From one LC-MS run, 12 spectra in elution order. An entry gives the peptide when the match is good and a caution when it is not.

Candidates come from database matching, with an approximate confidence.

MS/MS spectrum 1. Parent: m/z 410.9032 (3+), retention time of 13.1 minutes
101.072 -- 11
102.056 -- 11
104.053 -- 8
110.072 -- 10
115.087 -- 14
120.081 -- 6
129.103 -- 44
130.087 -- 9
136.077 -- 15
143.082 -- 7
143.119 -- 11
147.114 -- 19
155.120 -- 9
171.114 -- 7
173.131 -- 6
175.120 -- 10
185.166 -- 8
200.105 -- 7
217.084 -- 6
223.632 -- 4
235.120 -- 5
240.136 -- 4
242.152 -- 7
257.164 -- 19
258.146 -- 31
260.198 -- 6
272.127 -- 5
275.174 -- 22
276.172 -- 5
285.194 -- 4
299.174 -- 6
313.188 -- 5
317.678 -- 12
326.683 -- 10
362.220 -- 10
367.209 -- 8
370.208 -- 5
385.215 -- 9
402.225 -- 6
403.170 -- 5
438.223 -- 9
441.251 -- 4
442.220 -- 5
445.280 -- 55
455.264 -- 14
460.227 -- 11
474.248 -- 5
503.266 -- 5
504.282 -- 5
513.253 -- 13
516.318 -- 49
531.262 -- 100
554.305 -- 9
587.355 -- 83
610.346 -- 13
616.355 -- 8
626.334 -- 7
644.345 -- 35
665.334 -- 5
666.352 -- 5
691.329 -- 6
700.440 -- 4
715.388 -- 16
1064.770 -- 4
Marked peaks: 147.114 (y1), 275.174 (y2), 445.280 (y4), 516.318 (y5), 587.355 (y6), 700.440 (y7), 460.227 (b4), 531.262 (b5), 644.345 (b6), 715.388 (b7), 129.103 (y1-H2O), 130.087 (y1-NH3), 257.164 (y2-H2O), 258.146 (y2-NH3), 442.220 (b4-H2O), 513.253 (b5-H2O), 626.334 (b6-H2O), 503.266 (a5), 616.355 (a6), 115.087 (int. AA-CO), 143.082 (int. AA), 143.119 (int. GI-CO), 171.114 (int. GI), 200.105 (int. AAG), 242.152 (int. IQ), 272.127 (int. AEA), 299.174 (int. GIQ), 313.188 (int. IAAG), 370.208 (int. AGIQ), 403.170 (int. MAEA), 101.072 (imm Q), 102.056 (imm E), 104.053 (imm M)
Matches:
#1 KMAEAIAAGIQK (0.99)
Modified residues: none | Chemical formula: C53H95N15O16S

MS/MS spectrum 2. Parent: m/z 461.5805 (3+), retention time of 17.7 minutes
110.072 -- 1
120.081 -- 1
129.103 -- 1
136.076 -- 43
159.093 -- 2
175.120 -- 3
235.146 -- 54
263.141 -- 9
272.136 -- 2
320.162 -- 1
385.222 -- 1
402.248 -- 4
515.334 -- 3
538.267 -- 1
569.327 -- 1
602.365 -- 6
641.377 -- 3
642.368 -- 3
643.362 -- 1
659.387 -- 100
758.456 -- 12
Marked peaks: 175.120 (y1), 659.387 (y5), 538.267 (b5), 641.377 (y5-H2O), 642.368 (y5-NH3), 110.072 (imm H), 159.093 (imm W)
Matches:
#1 HGETLWNLEKR (0.90)
Modified residues: none | Chemical formula: C61H95N19O18
Probably mixed in: YVGSLLNR [z=2] - 263.141 (b2), 320.162 (b3), 402.248 (y3), 515.334 (y4), 602.365 (y5), 758.456 (y7)

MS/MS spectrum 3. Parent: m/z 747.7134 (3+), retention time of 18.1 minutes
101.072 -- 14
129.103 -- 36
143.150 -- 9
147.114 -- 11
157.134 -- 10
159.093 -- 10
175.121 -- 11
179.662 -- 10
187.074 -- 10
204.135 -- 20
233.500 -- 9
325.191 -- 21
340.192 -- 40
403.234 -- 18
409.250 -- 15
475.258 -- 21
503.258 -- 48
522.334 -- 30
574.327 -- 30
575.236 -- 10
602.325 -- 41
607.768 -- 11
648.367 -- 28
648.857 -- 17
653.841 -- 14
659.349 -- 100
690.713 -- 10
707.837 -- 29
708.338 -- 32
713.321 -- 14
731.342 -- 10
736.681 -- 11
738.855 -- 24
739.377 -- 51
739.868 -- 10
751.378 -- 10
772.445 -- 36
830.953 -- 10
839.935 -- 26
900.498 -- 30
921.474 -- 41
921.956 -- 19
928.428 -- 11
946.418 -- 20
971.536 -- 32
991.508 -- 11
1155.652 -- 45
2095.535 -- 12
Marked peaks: 147.114 (y1), 204.135 (y2), 403.234 (y4), 602.325 (y6), 659.349 (y7), 772.445 (y8), 900.498 (y10), 971.536 (y11), 648.367 (y14++), 187.074 (b2), 575.236 (b6), 946.418 (b11), 129.103 (y1-H2O), 713.321 (b8-H2O), 325.191 (int. PVQ), 101.072 (imm Q)
Matches:
#1 GETDTAGVSGAPVQAGAIGAQAQGK (0.90)
Modified residues: none | Chemical formula: C92H153N29O36

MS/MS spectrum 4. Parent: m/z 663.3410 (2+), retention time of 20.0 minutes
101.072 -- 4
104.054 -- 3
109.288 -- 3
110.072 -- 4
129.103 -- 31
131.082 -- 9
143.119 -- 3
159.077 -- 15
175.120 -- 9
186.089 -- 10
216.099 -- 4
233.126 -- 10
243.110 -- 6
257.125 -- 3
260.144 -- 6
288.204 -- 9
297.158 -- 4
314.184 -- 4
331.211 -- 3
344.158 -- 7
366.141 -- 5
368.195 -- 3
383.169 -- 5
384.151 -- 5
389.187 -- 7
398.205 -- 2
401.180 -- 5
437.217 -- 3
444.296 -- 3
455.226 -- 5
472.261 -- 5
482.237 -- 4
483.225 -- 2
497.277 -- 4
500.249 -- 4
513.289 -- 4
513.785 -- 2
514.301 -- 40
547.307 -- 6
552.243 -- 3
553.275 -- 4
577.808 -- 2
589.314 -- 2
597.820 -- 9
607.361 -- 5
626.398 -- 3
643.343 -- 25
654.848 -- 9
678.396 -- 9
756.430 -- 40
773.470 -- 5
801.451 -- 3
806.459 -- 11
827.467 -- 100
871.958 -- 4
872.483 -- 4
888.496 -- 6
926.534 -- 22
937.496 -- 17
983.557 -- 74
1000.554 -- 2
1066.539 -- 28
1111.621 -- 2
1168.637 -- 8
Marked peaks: 175.120 (y1), 331.211 (y3), 444.296 (y4), 607.361 (y5), 678.396 (y6), 806.459 (y7), 937.496 (y8), 1066.539 (y9), 597.820 (y10++), 260.144 (b2), 389.187 (b3), 314.184 (y3-NH3), 589.314 (y10-NH3++), 101.072 (imm Q), 104.054 (imm M)
Matches:
#1 MKEMQAYIGVR (0.99)
Modified residues: none | Chemical formula: C57H96N16O16S2
Probably mixed in: AVEHDFAALPVR [z=2] - 437.217 (b4), 552.243 (b5), 626.398 (y6), 773.470 (y7), 888.496 (y8)

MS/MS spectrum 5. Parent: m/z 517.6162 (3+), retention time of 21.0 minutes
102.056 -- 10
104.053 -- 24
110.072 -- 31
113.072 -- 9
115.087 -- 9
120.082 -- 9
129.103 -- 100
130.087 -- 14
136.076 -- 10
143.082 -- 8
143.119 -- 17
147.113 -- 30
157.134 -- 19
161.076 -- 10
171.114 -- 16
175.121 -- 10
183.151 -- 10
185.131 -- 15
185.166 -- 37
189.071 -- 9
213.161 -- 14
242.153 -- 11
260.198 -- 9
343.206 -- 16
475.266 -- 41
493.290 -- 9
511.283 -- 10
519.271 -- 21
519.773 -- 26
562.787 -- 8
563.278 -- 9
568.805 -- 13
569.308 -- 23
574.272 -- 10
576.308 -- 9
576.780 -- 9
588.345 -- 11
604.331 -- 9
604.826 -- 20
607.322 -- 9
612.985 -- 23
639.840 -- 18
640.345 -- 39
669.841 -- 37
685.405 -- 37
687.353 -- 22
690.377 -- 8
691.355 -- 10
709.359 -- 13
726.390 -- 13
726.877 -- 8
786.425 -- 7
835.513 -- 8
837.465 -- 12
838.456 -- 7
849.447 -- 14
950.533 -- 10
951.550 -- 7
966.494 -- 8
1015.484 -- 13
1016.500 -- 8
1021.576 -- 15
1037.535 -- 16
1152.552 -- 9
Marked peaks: 147.113 (y1), 260.198 (y2), 835.513 (y7), 950.533 (y8), 1021.576 (y9), 511.283 (y9++), 669.841 (y12++), 726.390 (y13++), 213.161 (b2), 129.103 (y1-H2O), 130.087 (y1-NH3), 185.166 (a2), 102.056 (imm E), 104.053 (imm M), 136.076 (imm Y)
Matches:
#1 VLGMEADGKYQVIK (0.99)
Modified residues: none | Chemical formula: C69H115N17O21S
Probably mixed in: MNKAELVAAVAEKTDMSKK [z=4] - 574.272 (b5), 687.353 (b6), 709.359 (y6), 786.425 (b7), 966.494 (y8), 1037.535 (y9)

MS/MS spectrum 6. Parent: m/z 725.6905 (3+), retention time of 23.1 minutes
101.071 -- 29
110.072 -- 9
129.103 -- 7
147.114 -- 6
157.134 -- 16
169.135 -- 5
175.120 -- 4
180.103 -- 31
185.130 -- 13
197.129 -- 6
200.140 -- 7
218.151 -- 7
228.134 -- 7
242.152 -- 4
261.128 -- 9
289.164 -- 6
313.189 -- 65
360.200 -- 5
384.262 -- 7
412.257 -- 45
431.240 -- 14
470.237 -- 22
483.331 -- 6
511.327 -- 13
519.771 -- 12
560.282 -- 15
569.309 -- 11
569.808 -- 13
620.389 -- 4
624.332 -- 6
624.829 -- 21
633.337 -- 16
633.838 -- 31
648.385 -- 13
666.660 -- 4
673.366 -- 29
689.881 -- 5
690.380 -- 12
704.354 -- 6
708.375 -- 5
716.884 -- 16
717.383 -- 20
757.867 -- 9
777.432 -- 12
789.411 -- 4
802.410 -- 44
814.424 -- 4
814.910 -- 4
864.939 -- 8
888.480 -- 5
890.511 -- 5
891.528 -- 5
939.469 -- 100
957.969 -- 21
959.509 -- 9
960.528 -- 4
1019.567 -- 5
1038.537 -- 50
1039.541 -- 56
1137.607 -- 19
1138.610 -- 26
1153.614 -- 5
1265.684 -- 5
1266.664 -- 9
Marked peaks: 147.114 (y1), 218.151 (y2), 789.411 (y8), 888.480 (y9), 959.509 (y10), 1153.614 (y12), 757.867 (y15++), 814.424 (y16++), 864.939 (y17++), 957.969 (y19++), 261.128 (b2), 129.103 (y1-H2O), 200.140 (y2-H2O), 197.129 (b2-CH4SO), 704.354 (p-CH4SO+++), 110.072 (imm H)
Matches:
#1 LM[+15.9949]GETLTEMGHAVNSEAAVAK (0.90)
Modified residues: oxidation on M2 | Chemical formula: C90H151N25O33S2
Probably mixed in: ALQVVHEIEAAGGR [z=2] - 175.120 (y1), 185.130 (b2), 289.164 (y3), 313.189 (b3), 360.200 (y4), 412.257 (b4), 431.240 (y5), 511.327 (b5), 560.282 (y6), 648.385 (b6), 673.366 (y7), 777.432 (b7), 802.410 (y8), 890.511 (b8), 939.469 (y9), 1038.537 (y10), 1137.607 (y11)

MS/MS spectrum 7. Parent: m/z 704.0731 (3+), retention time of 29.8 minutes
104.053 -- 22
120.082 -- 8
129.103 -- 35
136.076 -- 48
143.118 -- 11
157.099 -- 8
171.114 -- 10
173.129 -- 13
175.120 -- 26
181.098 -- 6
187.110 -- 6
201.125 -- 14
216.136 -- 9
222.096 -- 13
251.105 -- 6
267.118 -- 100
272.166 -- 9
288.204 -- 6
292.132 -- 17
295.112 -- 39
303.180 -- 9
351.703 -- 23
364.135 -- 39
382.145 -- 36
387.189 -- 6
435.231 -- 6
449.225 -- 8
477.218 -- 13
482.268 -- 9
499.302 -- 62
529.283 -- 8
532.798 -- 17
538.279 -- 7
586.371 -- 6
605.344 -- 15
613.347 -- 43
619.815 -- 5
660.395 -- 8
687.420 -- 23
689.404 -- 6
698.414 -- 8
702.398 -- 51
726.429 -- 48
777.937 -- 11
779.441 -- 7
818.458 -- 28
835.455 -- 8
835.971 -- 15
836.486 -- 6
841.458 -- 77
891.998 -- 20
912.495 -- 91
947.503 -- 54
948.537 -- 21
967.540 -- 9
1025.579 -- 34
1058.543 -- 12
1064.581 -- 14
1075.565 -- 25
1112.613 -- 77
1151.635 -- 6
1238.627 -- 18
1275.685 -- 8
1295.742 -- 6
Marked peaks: 175.120 (y1), 605.344 (y5), 303.180 (y5++), 702.398 (y6), 351.703 (y6++), 912.495 (y8-H2O), 136.076 (imm Y)
Matches:
#1 LKAPLLLTESNDIPPAVYR (0.60)
#2 none of these (0.40)
Probably mixed in: MYSLADLNPVQR [z=2] - 295.112 (b2), 382.145 (b3), 499.302 (y4), 613.347 (y5), 726.429 (y6), 841.458 (y7), 1025.579 (y9), 1112.613 (y10), 1275.685 (y11)

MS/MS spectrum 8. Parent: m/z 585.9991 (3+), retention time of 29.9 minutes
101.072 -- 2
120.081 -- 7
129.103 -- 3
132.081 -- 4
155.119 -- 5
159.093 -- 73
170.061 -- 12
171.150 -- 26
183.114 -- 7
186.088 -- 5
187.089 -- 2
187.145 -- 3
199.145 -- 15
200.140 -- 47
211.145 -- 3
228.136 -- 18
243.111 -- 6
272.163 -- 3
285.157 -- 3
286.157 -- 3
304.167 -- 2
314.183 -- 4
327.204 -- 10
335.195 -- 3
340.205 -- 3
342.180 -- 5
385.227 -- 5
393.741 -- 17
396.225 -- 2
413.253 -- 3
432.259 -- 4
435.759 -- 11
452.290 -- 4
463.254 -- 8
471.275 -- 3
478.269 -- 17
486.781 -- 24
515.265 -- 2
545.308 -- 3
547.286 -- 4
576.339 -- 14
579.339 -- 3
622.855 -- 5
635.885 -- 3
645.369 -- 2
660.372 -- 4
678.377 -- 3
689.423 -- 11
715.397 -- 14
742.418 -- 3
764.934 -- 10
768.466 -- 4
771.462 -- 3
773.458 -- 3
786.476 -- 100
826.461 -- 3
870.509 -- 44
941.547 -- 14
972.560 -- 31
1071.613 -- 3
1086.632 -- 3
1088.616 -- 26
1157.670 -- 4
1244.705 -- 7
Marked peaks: 432.259 (y3), 547.286 (y4), 660.372 (y5), 773.458 (y6), 870.509 (y7), 435.759 (y7++), 941.547 (y8), 471.275 (y8++), 1088.616 (y9), 1244.705 (y11), 622.855 (y11++), 715.397 (y13++), 764.934 (y14++), 228.136 (b2), 327.204 (b3), 129.103 (y1-H2O), 678.377 (y12-NH3++), 200.140 (a2), 243.111 (int. GQG), 285.157 (int. VGQ), 304.167 (int. GVF), 342.180 (int. VGQG), 101.072 (imm Q), 120.081 (imm F)
Matches:
#1 NLVGQGVFAPLIDREK (0.99)
Modified residues: none | Chemical formula: C79H130N22O23
Probably mixed in: VVWPLIQTSK [z=2] - 199.145 (b2), 335.195 (y3), 385.227 (b3), 463.254 (y4), 576.339 (y5), 689.423 (y6), 786.476 (y7), 972.560 (y8)

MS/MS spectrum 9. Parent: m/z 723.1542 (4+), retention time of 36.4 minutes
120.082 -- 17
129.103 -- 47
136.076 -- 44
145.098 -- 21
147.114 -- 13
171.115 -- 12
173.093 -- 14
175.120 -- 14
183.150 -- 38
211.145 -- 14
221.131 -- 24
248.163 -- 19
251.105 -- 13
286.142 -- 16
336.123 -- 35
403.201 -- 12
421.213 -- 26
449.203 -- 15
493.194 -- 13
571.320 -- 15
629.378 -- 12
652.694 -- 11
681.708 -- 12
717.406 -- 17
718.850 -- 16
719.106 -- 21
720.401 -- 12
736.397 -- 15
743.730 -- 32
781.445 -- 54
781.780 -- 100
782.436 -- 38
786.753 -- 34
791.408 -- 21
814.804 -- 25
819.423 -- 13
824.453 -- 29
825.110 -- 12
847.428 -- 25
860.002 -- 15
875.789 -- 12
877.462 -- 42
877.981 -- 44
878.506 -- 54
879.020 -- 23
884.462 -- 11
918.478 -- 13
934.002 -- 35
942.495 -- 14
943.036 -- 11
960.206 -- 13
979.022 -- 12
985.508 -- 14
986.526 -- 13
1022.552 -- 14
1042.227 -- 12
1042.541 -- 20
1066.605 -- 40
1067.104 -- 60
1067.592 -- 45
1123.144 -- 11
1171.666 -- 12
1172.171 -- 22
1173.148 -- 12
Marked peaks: 147.114 (y1), 248.163 (y2), 736.397 (y6), 1066.605 (y18++), 1123.144 (y19++), 1171.666 (y20++), 781.445 (y20+++), 336.123 (b3), 449.203 (b4), 129.103 (y1-H2O), 173.093 (y3-H2O++), 251.105 (a2), 421.213 (a4), 286.142 (int. DGL), 120.082 (imm F), 136.076 (imm Y), 781.780 (y20+++ isotope), 1067.104 (y18++ isotope), 1172.171 (y20++ isotope)
Matches:
#1 YDGLVPIGDEIFIRQPVIKPLYDTK (0.90)
Modified residues: none | Chemical formula: C136H213N31O38

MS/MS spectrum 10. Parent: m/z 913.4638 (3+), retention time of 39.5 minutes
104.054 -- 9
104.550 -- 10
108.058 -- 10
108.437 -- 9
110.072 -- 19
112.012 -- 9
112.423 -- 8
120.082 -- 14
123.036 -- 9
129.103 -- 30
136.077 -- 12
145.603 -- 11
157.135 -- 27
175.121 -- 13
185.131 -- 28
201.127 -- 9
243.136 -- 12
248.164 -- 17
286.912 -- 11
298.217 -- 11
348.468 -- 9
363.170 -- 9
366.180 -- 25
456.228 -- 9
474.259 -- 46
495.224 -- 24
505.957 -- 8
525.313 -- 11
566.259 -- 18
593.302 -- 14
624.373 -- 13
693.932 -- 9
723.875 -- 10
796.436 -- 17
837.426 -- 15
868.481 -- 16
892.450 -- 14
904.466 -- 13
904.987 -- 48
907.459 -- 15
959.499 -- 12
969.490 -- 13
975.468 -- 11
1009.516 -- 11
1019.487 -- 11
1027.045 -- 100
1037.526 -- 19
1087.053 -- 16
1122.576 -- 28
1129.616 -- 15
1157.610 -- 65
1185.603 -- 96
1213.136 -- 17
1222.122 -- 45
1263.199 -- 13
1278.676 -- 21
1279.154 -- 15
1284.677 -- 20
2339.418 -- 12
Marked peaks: 248.164 (y2), 474.259 (y4), 1037.526 (y19++), 1087.053 (y20++), 1122.576 (y21++), 837.426 (y23+++), 366.180 (b3), 495.224 (b4), 566.259 (b5), 892.450 (b9), 129.103 (y1-H2O), 201.127 (a2), 907.459 (p-H2O+++), 104.054 (imm M), 110.072 (imm H)
Matches:
#1 DLHEAVGGIMMLDGIEALRQDPETK (0.90)
Modified residues: none | Chemical formula: C116H192N32O40S2
Probably mixed in: ALLEGGFPFPEGLKVPEYPANLPER [z=3] - 175.121 (y1), 185.131 (b2), 298.217 (b3), 796.436 (y7), 959.499 (y8), 1185.603 (y10)

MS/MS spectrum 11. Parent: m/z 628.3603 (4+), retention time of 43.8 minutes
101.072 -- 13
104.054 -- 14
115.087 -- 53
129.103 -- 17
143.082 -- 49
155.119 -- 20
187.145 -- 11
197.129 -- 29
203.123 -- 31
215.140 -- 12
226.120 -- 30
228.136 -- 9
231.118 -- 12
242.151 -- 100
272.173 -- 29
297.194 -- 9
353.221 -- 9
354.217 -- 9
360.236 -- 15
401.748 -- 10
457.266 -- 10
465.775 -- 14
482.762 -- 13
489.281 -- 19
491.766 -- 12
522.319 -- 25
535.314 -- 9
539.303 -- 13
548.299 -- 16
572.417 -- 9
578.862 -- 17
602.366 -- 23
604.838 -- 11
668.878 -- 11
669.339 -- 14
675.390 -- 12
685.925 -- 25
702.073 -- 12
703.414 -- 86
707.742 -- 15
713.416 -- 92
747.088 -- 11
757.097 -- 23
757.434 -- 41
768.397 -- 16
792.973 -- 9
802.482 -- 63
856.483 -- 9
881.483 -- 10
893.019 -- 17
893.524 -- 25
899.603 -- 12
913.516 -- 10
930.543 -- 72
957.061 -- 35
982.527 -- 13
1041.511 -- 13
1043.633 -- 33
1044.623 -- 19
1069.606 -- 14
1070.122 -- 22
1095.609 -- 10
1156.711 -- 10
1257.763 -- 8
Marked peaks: 360.236 (y3), 489.281 (y4), 602.366 (y5), 703.414 (y6), 802.482 (y7), 401.748 (y7++), 930.543 (y8), 465.775 (y8++), 1043.633 (y9), 522.319 (y9++), 1156.711 (y10), 578.862 (y10++), 1257.763 (y11), 685.925 (y12++), 792.973 (y14++), 893.019 (y16++), 957.061 (y17++), 713.416 (y19+++), 757.097 (y20+++), 143.082 (b2), 242.151 (b3), 1041.511 (b10), 129.103 (y1-H2O), 913.516 (y8-NH3), 457.266 (y8-NH3++), 669.339 (b13-NH3++), 1095.609 (b21-H2O++), 115.087 (a2), 187.145 (int. LT-CO), 197.129 (int. LT-H2O), 203.123 (int. VM-CO), 215.140 (int. LT), 226.120 (int. PQ), 228.136 (int. QV), 231.118 (int. VM), 354.217 (int. PQK), 101.072 (imm Q), 104.054 (imm M), 757.434 (y20+++ isotope), 893.524 (y16++ isotope)
Matches:
#1 AAVMPQKAEDVLTLLQVTLEGRK (0.99)
Modified residues: none | Chemical formula: C110H192N30O34S

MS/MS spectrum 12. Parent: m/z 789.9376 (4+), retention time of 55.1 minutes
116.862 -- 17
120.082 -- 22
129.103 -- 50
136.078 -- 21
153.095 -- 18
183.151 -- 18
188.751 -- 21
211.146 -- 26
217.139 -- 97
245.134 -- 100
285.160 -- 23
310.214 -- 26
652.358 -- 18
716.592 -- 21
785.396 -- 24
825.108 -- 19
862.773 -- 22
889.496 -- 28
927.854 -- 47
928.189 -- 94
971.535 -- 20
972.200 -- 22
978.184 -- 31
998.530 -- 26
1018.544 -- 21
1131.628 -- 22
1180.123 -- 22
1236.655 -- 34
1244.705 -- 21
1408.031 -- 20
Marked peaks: 889.496 (y8), 1018.544 (y9), 1131.628 (y10), 1244.705 (y11), 1180.123 (y21++), 1236.655 (y22++), 927.854 (y25+++), 971.535 (y26+++), 245.134 (b2), 129.103 (y1-H2O), 217.139 (a2), 183.151 (int. PL-CO), 211.146 (int. PL), 310.214 (int. PLV), 928.189 (y25+++ isotope)
Matches:
#1 MLMPLVITDEKLDQGLDILESALDKVEK (0.90)
Modified residues: none | Chemical formula: C139H238N32O46S2

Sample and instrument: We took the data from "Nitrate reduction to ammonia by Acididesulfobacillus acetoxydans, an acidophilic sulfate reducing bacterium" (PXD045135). The sample derives from Acididesulfobacillus acetoxydans. The sample: strain: DSM 29876; material: cells; medium: anoxic basal medium with glycerol and yeast extract; time: mid-exponential phase; treatment: nitrate as electron acceptor (20 mM nitrate). The digesting enzyme was trypsin. Instrument and fragmentation method: Orbitrap Exploris 480, HCD.